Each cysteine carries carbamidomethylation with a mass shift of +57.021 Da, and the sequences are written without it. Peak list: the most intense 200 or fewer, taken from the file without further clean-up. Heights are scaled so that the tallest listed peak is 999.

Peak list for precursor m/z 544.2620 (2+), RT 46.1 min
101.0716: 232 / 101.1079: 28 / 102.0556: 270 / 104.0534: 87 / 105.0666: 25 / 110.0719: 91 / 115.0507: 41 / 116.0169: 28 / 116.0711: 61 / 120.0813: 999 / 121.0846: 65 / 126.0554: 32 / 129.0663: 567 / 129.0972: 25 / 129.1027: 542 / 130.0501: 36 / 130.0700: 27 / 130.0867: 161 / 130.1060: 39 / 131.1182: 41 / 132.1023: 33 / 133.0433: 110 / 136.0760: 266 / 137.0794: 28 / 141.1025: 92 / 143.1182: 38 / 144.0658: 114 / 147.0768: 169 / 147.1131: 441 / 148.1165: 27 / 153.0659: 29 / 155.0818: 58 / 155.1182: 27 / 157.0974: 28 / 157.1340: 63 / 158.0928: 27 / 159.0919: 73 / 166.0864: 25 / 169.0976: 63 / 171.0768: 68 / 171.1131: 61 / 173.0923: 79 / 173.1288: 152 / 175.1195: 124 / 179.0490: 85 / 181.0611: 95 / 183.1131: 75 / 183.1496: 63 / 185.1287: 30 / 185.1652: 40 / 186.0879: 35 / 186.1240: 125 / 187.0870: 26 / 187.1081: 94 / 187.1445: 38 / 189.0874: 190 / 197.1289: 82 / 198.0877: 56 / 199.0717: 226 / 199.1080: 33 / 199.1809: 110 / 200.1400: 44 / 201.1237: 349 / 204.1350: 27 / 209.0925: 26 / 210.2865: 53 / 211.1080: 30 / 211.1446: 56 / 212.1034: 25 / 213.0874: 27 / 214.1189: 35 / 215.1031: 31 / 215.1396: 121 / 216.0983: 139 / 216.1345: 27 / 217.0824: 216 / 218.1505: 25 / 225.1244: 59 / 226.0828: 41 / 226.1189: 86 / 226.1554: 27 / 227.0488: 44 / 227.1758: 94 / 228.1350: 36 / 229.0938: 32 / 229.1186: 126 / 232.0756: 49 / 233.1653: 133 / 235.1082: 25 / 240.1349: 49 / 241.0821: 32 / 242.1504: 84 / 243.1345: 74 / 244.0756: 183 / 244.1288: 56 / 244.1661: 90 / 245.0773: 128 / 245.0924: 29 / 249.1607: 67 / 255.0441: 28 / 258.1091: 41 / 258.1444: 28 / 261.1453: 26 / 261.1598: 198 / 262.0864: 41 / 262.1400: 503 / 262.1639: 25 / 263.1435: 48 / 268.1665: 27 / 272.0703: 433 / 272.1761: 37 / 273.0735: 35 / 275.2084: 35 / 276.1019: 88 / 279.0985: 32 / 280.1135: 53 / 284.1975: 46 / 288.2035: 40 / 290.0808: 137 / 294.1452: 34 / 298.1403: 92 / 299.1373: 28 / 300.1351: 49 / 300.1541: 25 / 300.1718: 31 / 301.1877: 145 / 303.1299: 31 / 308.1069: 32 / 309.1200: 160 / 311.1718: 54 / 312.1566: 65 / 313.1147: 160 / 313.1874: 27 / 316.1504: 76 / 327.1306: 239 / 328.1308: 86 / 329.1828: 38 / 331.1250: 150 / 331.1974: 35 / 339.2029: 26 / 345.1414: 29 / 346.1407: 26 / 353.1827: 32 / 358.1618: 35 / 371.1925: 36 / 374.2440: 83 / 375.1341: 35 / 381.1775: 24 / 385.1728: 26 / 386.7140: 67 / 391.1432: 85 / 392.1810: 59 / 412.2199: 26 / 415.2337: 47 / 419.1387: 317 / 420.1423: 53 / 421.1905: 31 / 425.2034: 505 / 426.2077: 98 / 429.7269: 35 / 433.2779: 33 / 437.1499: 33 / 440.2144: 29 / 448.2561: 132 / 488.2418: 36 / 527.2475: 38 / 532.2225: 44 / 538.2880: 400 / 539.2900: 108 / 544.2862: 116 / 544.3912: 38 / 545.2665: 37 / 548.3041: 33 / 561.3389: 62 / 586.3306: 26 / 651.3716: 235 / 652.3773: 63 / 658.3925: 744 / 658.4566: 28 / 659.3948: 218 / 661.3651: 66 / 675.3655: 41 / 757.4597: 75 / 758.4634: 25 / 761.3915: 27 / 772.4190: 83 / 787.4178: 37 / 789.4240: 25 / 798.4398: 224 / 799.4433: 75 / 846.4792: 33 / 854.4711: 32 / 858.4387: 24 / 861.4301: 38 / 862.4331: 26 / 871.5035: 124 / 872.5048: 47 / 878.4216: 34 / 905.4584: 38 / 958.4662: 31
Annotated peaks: 147.1131 y1, 262.1400 y2, 425.2034 y3, 538.2880 y4, 651.3716 y5, 798.4398 y6, 958.4662 y7, 290.0808 b2, 437.1499 b3, 129.1027 y1-H2O, 130.0867 y1-NH3, 244.1288 y2-H2O, 272.0703 b2-H2O, 419.1387 b3-H2O, 532.2225 b4-H2O, 102.0556 a1, 262.0864 a2, 374.2440 int(FLL), 392.1810 int(LYD), 421.1905 int(CFL), 101.1079 imm. K, 120.0813 imm. F, 133.0433 imm. C(cam), 136.0760 imm. Y, 121.0846 imm. F iso1, 137.0794 imm. Y iso1, 148.1165 y1 iso1, 263.1435 y2 iso1, 273.0735 b2-H2O iso1, 420.1423 b3-H2O iso1, 426.2077 y3 iso1, 539.2900 y4 iso1, 652.3773 y5 iso1, 799.4433 y6 iso1
Best hit: ECFLLYDK - confident, 99%
PTMs: only the fixed ones | Elemental formula: C50H74N10O15S | Calculated monoisotopic mass: 1086.5056 Da | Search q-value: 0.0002

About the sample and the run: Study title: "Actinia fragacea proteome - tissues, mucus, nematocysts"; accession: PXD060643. organism=Actinia fragacea. Proteome survey of the sea anemone Actinia fragacea, comparing the venomous nematocyst extract with four tissues (acrorhagi, tentacles, mesenteric filaments, column) and mucus secretion. Nematocysts were isolated from pooled tentacles of specimen batches, and tissues and mucus were dissected from three specimens, to catalogue toxins, antimicrobial peptides and other bioactive proteins. Experimental condition: extract: SDT buffer protein extract, trypsin digest. The protease used was trypsin. Measured on Q Exactive HF (HCD).